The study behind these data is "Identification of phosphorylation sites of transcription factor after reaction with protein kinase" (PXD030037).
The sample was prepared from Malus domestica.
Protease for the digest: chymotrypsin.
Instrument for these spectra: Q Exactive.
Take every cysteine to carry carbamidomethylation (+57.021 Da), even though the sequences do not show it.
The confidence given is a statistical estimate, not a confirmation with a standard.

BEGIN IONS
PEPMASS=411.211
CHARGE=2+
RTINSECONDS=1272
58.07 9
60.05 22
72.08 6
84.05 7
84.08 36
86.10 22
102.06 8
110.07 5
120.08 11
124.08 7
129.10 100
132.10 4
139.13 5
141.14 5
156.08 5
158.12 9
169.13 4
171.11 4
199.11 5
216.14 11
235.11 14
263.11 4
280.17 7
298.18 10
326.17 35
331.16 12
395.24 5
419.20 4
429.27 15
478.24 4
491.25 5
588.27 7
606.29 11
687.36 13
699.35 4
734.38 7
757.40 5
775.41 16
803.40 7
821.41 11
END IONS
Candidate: KSDFEVP
Est. probability: 55%
Peak assignments: y4 491.25; y5 606.29; b2 216.14; b3 331.16; b4 478.24; y3-H2O 326.17; y5-H2O 588.27; b2-NH3 199.11; precursor 821.41; Imm-S 60.05; Imm-V 72.08; Imm-E-H2O 84.05; Imm-K-NH3 84.08; Imm-E 102.06; Imm-F 120.08